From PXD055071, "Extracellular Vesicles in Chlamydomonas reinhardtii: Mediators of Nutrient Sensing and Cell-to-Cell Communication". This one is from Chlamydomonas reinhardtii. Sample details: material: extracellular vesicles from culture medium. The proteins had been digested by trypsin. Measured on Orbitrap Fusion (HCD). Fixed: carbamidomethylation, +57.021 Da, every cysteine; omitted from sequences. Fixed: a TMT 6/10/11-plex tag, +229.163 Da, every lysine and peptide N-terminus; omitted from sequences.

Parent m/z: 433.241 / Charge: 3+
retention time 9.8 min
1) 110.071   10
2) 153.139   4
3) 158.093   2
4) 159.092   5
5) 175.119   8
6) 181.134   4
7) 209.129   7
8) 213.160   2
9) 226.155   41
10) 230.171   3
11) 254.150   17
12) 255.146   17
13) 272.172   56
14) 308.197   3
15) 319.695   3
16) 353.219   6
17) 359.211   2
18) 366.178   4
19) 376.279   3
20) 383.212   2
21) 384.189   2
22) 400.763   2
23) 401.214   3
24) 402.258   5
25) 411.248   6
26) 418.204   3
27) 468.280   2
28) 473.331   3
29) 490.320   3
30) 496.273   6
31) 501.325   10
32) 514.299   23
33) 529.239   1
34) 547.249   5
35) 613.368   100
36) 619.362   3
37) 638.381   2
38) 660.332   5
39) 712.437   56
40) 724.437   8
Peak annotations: 110.071 is immonium H, 158.093 is y1-NH3, 175.119 is y1, 230.171 is tag ion, 319.695 is b4++, 402.258 is b2, 418.204 is y4, 473.331 is a3, 501.325 is b3, 529.239 is y5-H2O, 547.249 is y5, 638.381 is b4, 660.332 is y6
Sequences that fit:
- ATVHLEAGDR, fairly high, 90%
Modified residues: only the fixed ones
Formula: C52[13C]4H93N16[15N]O18
Theoretical neutral mass: 1296.6989 Da
Explained intensity: 14%
Backbone bonds with an ion: 6 of 9
From protein: 5-oxoprolinase (CHLRE_07g325748v5, A0A2K3DJF9)
Neutral mass: 1296.701 Da